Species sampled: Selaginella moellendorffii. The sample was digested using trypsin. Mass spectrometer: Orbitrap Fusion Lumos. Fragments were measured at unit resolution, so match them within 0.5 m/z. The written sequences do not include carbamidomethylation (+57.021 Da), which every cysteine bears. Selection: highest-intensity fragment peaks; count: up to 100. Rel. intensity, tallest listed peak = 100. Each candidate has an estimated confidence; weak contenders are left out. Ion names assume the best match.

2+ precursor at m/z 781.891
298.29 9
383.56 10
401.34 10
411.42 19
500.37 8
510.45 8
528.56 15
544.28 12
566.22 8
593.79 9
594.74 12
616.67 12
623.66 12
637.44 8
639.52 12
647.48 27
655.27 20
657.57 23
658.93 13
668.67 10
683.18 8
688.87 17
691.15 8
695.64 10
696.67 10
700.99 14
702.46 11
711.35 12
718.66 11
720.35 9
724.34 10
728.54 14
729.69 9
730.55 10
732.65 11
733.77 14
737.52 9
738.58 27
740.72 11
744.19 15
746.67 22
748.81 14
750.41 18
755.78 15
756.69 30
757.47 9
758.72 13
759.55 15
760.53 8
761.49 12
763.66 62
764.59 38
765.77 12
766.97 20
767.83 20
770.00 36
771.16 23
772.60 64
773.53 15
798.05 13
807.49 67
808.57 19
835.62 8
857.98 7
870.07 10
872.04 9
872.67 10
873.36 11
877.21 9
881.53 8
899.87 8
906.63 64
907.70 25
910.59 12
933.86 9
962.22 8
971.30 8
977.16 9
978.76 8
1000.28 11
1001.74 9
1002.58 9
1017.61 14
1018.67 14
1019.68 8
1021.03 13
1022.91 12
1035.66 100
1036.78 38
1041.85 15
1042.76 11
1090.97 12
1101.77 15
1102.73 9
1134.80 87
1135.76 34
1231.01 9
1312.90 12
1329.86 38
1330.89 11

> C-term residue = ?
Lysine, written K.

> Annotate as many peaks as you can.
647.48 = y6; 807.49 = y7; 906.63 = y8; 1035.66 = y9; 1134.80 = y10; 528.56 = b5; 657.57 = b6; 756.69 = b7; 1101.77 = b10; 1329.86 = b12; 1017.61 = y9-H2O; 1018.67 = y9-NH3; 298.29 = b3-H2O; 411.42 = b4-H2O; 510.45 = b5-H2O; 639.52 = b6-H2O; 738.58 = b7-H2O; 500.37 = a5; 772.60 = p-H2O(2+); 808.57 = y7 13C; 907.70 = y8 13C; 1019.68 = y9-NH3 13C; 1036.78 = y9 13C; 1102.73 = b10 13C; 1135.76 = y10 13C; 1330.89 = b12 13C

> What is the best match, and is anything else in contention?
LDSIVEVCNAEVSK
Probability: 99%
Next best: nothing close

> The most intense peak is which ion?
The ion at m/z 1035.66 is y9, corresponding to the last 9 residues (EVCNAEVSK), charge 1+.

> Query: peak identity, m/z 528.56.
The peak at m/z 528.56 is the ion b5, which here means the first 5 residues (LDSIV), charge 1+.